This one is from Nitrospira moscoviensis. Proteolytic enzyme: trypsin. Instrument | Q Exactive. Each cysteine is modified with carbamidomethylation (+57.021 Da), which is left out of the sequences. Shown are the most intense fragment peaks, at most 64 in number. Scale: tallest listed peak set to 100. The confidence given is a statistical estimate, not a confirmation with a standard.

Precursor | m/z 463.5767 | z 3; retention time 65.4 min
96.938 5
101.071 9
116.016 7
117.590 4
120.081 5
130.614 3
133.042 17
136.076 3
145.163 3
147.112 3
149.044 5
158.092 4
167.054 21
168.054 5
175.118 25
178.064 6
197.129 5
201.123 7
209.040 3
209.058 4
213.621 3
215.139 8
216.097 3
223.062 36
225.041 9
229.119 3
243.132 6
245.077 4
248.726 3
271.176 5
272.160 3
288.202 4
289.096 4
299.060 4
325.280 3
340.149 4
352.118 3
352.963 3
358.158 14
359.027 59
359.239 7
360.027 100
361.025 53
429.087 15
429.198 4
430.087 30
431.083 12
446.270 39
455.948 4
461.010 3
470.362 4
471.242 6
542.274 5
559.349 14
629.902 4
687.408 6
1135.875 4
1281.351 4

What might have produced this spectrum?
LEDLACQISAIR (prob. 99%)

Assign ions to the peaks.
- y1, 175.118
- y2, 288.202
- y3, 359.239
- y4, 446.270
- y5, 559.349
- y6, 687.408
- b2, 243.132
- b3, 358.158
- b4, 471.242
- b5, 542.274
- y1-NH3, 158.092
- y2-NH3, 271.176
- b3-H2O, 340.149
- a2, 215.139
- internal ISA, 272.160
- internal EDLA, 429.198
- imm Q, 101.071
- imm C(cam), 133.042

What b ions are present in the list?
b2, b3, b4 and b5.